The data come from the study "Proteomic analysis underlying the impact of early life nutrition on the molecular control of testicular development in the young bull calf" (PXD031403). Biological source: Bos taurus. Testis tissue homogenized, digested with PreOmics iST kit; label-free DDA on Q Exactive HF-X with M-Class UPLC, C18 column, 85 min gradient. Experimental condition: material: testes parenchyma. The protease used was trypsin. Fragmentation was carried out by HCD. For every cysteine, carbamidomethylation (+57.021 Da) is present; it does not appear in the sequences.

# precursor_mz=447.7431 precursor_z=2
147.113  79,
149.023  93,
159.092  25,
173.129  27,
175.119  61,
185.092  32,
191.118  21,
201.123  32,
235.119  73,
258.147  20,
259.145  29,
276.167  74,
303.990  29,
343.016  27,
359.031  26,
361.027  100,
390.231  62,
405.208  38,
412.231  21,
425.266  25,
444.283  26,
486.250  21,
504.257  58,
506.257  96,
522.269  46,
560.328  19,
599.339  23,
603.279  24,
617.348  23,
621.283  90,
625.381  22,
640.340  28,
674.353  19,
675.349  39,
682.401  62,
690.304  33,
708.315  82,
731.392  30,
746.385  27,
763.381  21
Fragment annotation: 175.12 (y1), 185.09 (a2), 390.23 (y7²⁺), 425.27 (y3), 625.38 (y5), 682.40 (y6)
Peptide call: DPGSILHR
Estimated probability: 0.99
Could also be: none in contention
Modified residues: none; Molecular formula: C38H63N13O12; Intensity explained: 16%; Bond coverage: 5 of 7; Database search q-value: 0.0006; From protein: Conserved oligomeric Golgi complex subunit 6 (COG6, Q3SZI7); Residues: 640-647; Neutral mass: 893.472 Da